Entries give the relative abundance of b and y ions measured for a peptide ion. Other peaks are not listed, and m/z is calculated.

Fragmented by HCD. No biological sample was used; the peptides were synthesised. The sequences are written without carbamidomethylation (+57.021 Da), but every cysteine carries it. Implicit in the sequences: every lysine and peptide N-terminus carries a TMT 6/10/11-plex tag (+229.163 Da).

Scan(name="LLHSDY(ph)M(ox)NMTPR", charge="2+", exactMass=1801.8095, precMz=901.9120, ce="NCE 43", mz=[175.119, 272.172, 343.254, 373.219, 456.338, 519.747, 593.397, 680.429, 795.456, 1038.486, 1185.521], height=[2000, 6802, 10000, 1500, 5801, 2500, 2100, 600, 2100, 300, 300], ann=["y1", "y2", "b1", "y3", "b2", "b6^2", "b3", "b4", "b5", "b6", "b7"])

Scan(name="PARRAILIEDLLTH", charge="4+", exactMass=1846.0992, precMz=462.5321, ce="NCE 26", mz=[156.077, 257.124, 327.223, 336.561, 370.208, 374.255, 391.253, 398.260, 417.270, 455.612, 483.293, 493.307, 504.337, 531.001, 564.684, 598.320, 682.914, 727.362, 739.456, 795.998], height=[9756, 1951, 488, 1219, 732, 1464, 244, 1219, 2927, 10000, 732, 3416, 244, 2195, 2927, 488, 3171, 732, 5122, 2683], ann=["y1", "y2", "b1", "b7^3", "y3", "b8^3", "b5^2", "b2", "b9^3", "b10^3", "y4", "b11^3", "b7^2", "b12^3", "b13^3", "y5", "b10^2", "y6", "b11^2", "b12^2"])

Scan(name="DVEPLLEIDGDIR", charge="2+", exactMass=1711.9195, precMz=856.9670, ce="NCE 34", mz=[175.119, 288.203, 345.197, 444.266, 460.251, 573.308, 575.278, 670.361, 688.362, 783.445, 817.405, 896.529, 930.489, 1025.572, 1043.573, 1138.656, 1140.626, 1253.683, 1269.668, 1368.737, 1425.731, 1538.815], height=[1100, 10000, 1899, 1100, 3000, 3799, 200, 400, 600, 1200, 300, 1000, 300, 1100, 100, 400, 2100, 1300, 600, 600, 2200, 200], ann=["y1", "y2", "b1", "b2", "y4", "b3", "y5", "b4", "y6", "b5", "y7", "b6", "y8", "b7", "y9", "b8", "y10", "b9", "y11", "y12", "b11", "b12"])

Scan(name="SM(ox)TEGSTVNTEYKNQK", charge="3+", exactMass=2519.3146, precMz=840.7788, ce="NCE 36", mz=[317.202, 376.276, 464.238, 488.321, 504.334, 569.853, 618.377, 634.374, 684.898, 694.328, 741.919, 791.454, 838.381, 841.978, 885.494, 914.004, 939.429, 951.980, 978.526, 1029.049, 1038.497, 1073.030, 1138.698, 1267.741, 1368.789, 1482.832], height=[5000, 7002, 1000, 3000, 3999, 10000, 7998, 3000, 3000, 2000, 3999, 3999, 1000, 2000, 2000, 7002, 2000, 1000, 8999, 3999, 2000, 1000, 3999, 2000, 2000, 3000], ann=["b1", "y1", "b2", "y4^2", "y2", "y5^2", "y3", "y6^2", "y7^2", "b4", "y8^2", "y9^2", "b6", "y10^2", "y11^2", "y12^2", "b7", "b13^2", "y13^2", "y14^2", "b8", "b15^2", "y5", "y6", "y7", "y8"])

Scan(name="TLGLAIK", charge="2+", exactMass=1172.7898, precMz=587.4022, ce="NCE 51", mz=[331.218, 376.276, 444.302, 489.360, 501.323, 560.397, 614.407, 673.481, 685.445, 730.502, 798.529, 843.586], height=[8398, 5298, 3301, 2000, 10000, 1899, 4800, 300, 1801, 500, 200, 200], ann=["b1", "y1", "b2", "y2", "b3", "y3", "b4", "y4", "b5", "y5", "b6", "y6"])

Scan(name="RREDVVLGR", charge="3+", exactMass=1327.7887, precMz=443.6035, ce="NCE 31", mz=[175.119, 232.140, 271.690, 272.184, 336.211, 345.224, 393.725, 443.259, 472.270, 492.793, 543.361, 549.335, 577.846, 658.388, 787.431, 943.532], height=[2300, 300, 2800, 400, 600, 1600, 10000, 6602, 700, 900, 7700, 700, 2800, 1200, 1200, 200], ann=["y1", "y2", "b2^2", "y5^2", "b3^2", "y3", "b4^2", "b5^2", "y8^2", "b6^2", "y5", "b7^2", "b8^2", "y6", "y7", "y8"])

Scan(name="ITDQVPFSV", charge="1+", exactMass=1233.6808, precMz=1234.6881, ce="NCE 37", mz=[205.118, 343.254, 352.187, 444.302, 449.239, 559.329, 687.387, 786.456, 883.509], height=[100, 2200, 100, 800, 400, 10000, 7798, 1500, 100], ann=["y2", "b1", "y3", "b2", "y4", "b3", "b4", "b5", "b6"])

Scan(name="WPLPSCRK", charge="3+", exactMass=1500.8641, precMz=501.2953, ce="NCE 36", mz=[266.692, 346.707, 376.276, 416.250, 438.750, 513.302, 543.818, 563.805, 626.386, 779.440, 810.471, 876.492, 989.576, 1086.629], height=[200, 300, 2000, 4500, 1400, 500, 10000, 400, 3101, 100, 200, 1400, 300, 1500], ann=["y2^2", "y3^2", "y1", "b1", "y5^2", "b2", "y7^2", "b7^2", "b3", "y4", "b5", "y5", "y6", "y7"])